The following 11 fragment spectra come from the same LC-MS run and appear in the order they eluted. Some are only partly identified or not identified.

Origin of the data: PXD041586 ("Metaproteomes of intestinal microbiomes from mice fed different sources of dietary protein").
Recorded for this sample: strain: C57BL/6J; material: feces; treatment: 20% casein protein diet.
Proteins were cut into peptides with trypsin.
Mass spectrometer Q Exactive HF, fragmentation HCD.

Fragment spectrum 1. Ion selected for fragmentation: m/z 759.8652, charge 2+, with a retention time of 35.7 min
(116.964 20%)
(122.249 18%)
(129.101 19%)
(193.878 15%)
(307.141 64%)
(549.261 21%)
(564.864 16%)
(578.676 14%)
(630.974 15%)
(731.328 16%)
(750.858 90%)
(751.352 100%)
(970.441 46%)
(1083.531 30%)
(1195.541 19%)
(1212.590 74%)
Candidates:
* QLERENAELEC(cam)K	probable, 90%
Matched intensity: 83%
Annotation:
307.14,y(2)
549.26,y(4)
970.44,b(8)
1083.53,b(9)
1212.59,b(10)
129.10,y(1)-H2O
731.33,y(6)-H2O
1195.54,b(10)-NH3
750.86,parent-H2O^2
751.35,parent-NH3^2

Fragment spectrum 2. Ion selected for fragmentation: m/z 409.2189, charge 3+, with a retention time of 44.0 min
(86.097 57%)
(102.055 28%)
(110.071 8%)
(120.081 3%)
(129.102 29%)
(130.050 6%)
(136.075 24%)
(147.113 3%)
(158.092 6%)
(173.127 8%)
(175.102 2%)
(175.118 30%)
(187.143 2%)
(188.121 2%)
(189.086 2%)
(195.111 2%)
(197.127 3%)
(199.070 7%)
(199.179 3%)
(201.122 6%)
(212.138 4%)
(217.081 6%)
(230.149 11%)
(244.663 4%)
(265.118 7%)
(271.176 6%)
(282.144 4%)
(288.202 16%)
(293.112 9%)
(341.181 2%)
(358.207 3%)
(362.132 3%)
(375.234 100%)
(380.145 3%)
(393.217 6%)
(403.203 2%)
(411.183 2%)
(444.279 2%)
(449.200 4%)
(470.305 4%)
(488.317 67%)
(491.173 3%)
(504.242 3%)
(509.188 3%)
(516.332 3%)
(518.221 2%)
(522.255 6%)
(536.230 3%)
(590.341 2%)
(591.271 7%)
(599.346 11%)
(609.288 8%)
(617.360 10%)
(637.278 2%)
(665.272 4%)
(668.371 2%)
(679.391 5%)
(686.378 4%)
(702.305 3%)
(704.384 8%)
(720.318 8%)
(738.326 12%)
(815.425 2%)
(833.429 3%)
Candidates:
* TKYESELSLR	confident, 98%
Matched intensity: 81%
Annotation:
175.12,y(1)
288.20,y(2)
375.23,y(3)
188.12,y(3)^2
488.32,y(4)
244.66,y(4)^2
617.36,y(5)
833.43,y(7)
230.15,b(2)
393.22,b(3)
522.26,b(4)
609.29,b(5)
738.33,b(6)
158.09,y(1)-NH3
271.18,y(2)-NH3
358.21,y(3)-NH3
470.31,y(4)-H2O
599.35,y(5)-H2O
686.38,y(6)-H2O
815.43,y(7)-H2O
212.14,b(2)-H2O
504.24,b(4)-H2O
591.27,b(5)-H2O
720.32,b(6)-H2O
173.13,internal LS-CO
189.09,internal ES-CO
199.07,internal ES-H2O
201.12,internal LS
217.08,internal ES
265.12,internal YE-CO
293.11,internal YE
362.13,internal YES-H2O
380.15,internal YES
509.19,internal YESE
86.10,imm L/I
102.06,imm E
136.08,imm Y

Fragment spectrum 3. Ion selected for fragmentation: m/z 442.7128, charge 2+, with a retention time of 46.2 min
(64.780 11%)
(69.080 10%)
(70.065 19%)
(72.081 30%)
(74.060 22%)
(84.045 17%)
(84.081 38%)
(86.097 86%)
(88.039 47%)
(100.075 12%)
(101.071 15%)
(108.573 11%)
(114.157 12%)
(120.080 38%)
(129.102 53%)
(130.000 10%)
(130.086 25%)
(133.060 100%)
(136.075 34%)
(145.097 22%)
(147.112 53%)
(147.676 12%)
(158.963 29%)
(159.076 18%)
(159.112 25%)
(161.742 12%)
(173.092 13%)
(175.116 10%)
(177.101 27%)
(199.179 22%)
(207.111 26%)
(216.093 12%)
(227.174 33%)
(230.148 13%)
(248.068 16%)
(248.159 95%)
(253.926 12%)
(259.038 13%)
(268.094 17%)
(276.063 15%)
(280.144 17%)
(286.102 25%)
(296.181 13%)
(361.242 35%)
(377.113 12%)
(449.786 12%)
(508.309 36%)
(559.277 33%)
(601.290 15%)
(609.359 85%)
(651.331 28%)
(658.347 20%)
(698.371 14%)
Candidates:
* DC(cam)TFITK	likely, 80%
* other	unlikely, 20%
Annotation:
147.11,y(1)
248.16,y(2)
361.24,y(3)
508.31,y(4)
609.36,y(5)
276.06,b(2)
377.11,b(3)
129.10,y(1)-H2O
130.09,y(1)-NH3
230.15,y(2)-H2O
296.18,y(5)-H2O^2
88.04,a(1)
248.07,a(2)
74.06,imm T
84.08,imm K-NH3
86.10,imm L/I
120.08,imm F

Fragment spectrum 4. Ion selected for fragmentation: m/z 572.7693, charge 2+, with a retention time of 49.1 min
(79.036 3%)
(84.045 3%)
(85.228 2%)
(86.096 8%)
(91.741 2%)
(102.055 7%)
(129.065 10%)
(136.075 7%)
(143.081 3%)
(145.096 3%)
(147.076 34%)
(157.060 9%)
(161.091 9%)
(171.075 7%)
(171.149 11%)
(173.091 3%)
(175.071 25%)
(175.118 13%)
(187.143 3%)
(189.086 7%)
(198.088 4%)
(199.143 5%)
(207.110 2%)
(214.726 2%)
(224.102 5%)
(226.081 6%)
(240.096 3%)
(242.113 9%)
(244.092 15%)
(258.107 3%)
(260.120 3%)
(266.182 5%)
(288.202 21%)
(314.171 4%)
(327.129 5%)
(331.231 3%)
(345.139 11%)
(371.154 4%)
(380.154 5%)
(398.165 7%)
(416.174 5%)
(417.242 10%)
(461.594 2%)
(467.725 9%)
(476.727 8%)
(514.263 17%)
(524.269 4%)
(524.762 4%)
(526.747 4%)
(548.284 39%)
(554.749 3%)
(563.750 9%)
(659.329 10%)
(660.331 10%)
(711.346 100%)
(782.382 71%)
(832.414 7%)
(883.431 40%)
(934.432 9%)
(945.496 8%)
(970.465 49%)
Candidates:
* SSSTAYMELR	confident, 99%
Matched intensity: 71%
Annotation:
175.12,y(1)
288.20,y(2)
417.24,y(3)
548.28,y(4)
711.35,y(5)
782.38,y(6)
883.43,y(7)
970.47,y(8)
175.07,b(2)
476.73,y(8)-H2O^2
157.06,b(2)-H2O
244.09,b(3)-H2O
345.14,b(4)-H2O
416.17,b(5)-H2O
147.08,a(2)
145.10,internal TA-CO
161.09,internal ST-CO
171.08,internal ST-H2O
173.09,internal TA
189.09,internal ST
84.05,imm E-H2O
86.10,imm L/I
102.06,imm E
136.08,imm Y

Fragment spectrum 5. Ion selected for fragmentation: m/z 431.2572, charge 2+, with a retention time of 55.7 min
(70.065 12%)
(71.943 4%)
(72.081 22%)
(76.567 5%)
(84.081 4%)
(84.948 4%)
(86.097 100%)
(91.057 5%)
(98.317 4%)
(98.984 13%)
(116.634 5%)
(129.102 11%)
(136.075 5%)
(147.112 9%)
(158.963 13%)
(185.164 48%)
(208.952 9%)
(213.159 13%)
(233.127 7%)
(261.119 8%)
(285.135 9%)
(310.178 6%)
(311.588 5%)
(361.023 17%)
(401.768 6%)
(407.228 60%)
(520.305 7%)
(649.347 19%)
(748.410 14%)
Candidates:
* IVEIPYK	probable, 95%
Matched intensity: 78%
Annotation:
147.11,y(1)
310.18,y(2)
407.23,y(3)
520.31,y(4)
649.35,y(5)
748.41,y(6)
213.16,b(2)
129.10,y(1)-H2O
185.16,a(2)
233.13,internal PY-CO
261.12,internal PY
70.07,imm P
72.08,imm V
84.08,imm K-NH3
86.10,imm L/I
136.08,imm Y

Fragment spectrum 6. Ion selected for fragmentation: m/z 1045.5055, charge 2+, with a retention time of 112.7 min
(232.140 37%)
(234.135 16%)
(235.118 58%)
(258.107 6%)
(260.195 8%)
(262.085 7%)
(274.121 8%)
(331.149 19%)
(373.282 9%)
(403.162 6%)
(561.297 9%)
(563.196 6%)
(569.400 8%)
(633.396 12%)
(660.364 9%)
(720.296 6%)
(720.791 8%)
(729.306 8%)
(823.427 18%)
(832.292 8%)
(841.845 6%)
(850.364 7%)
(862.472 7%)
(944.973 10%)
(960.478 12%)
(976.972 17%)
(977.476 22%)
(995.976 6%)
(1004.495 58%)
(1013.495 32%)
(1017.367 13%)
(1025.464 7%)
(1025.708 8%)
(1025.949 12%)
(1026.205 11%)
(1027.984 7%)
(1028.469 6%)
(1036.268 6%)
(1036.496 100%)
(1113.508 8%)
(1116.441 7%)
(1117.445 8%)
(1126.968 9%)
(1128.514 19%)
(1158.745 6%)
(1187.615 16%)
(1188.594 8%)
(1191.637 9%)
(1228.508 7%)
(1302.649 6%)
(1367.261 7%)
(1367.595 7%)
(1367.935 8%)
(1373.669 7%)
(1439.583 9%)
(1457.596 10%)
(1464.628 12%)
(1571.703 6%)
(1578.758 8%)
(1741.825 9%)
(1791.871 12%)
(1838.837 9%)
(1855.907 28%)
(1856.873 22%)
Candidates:
* HPNYNSWTLDNDIM(ox)LIK	confident, 99%
Matched intensity: 50%
Annotation:
260.20,y(2)
373.28,y(3)
633.40,y(5)
862.47,y(7)
1191.64,y(10)
1578.76,y(13)
1741.83,y(14)
1855.91,y(15)
976.97,y(16)^2
235.12,b(2)
1113.51,b(9)
1457.60,b(12)
729.31,b(12)^2
569.40,y(5)-CH4SO
960.48,y(8)-NH3
1838.84,y(15)-NH3
944.97,y(16)-CH4SO^2
331.15,b(3)-H2O
1439.58,b(12)-H2O
720.30,b(12)-H2O^2
720.79,b(12)-NH3^2
850.36,b(14)-H2O^2
1013.50,parent-CH4SO^2
1036.50,parent-H2O^2
977.48,y(16)^2+i

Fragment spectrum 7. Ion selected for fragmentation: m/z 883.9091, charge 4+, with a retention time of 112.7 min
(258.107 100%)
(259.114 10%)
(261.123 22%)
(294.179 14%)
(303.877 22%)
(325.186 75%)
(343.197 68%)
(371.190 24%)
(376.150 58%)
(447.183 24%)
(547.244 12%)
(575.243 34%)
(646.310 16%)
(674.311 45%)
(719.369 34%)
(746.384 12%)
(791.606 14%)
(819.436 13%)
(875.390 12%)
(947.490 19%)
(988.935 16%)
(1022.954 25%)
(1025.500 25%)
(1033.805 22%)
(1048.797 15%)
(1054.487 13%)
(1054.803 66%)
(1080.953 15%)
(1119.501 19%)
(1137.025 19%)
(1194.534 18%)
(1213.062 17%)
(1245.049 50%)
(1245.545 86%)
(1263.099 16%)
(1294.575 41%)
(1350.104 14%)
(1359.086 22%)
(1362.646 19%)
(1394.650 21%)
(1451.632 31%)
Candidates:
* EAGIPYDAQVTDIDYM(ox)EDKKDFTYDEVAFK	probable, 90%
Matched intensity: 61%
Annotation:
294.18,y(2)
1362.65,y(11)
1022.95,y(16)^2
1137.03,y(18)^2
1194.53,y(19)^2
1245.05,y(20)^2
1294.58,y(21)^2
1451.63,y(24)^2
1054.80,y(26)^3
258.11,b(3)
371.19,b(4)
1350.10,y(22)-NH3^2
343.20,a(4)
376.15,internal PYD
447.18,internal PYDA
575.24,internal PYDAQ
674.31,internal PYDAQV
1245.55,y(20)^2+i

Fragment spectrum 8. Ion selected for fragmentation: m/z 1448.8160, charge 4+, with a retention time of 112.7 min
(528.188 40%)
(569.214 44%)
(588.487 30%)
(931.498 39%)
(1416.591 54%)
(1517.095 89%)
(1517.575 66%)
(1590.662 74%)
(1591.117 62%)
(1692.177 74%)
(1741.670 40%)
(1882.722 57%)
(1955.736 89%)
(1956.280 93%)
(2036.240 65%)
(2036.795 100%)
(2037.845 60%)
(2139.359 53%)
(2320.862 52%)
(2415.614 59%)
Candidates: unassigned

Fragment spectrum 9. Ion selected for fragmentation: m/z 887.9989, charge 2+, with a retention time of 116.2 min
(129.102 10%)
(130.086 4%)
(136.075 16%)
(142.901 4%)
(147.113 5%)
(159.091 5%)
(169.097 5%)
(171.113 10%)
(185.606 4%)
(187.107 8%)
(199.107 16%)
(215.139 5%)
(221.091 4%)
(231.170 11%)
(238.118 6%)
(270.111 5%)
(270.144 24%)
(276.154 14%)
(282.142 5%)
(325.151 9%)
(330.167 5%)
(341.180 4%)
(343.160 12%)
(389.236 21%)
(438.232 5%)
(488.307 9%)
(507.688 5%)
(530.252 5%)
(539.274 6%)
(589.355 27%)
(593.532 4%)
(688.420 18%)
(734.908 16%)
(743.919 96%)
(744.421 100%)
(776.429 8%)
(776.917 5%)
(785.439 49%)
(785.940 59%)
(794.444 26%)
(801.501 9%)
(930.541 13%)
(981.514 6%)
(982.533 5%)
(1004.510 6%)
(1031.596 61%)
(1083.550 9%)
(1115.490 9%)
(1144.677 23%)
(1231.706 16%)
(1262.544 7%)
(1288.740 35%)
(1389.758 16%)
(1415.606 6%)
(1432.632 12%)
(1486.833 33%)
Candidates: none found

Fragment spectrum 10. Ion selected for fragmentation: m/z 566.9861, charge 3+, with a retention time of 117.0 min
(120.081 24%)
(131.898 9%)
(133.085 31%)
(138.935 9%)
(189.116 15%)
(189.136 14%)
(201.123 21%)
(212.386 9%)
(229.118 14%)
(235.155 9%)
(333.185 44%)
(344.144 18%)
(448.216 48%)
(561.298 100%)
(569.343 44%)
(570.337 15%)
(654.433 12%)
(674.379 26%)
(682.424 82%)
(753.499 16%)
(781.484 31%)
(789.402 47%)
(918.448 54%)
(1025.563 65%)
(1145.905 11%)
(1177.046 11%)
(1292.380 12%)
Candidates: unassigned

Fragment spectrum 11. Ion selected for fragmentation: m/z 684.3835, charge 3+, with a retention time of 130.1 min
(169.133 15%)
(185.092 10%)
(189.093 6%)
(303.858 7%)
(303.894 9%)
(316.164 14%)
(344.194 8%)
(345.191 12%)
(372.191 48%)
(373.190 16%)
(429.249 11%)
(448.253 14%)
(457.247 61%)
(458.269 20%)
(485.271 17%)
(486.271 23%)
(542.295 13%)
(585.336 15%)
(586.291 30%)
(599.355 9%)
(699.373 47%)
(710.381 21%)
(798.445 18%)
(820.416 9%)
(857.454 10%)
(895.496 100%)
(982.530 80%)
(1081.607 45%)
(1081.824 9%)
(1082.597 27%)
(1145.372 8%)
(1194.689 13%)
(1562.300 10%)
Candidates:
* (pyro)-QFLLGPAFLVSPVLEPNAR	confident, 99%
Matched intensity: 74%
Annotation:
457.25,y(4)
586.29,y(5)
699.37,y(6)
798.45,y(7)
895.50,y(8)
448.25,y(8)^2
982.53,y(9)
1081.61,y(10)
1194.69,y(11)
372.19,b(3)
485.27,b(4)
542.30,b(5)
710.38,b(7)
857.45,b(8)
344.19,a(3)
185.09,internal SP
316.16,internal PAF
429.25,internal PAFL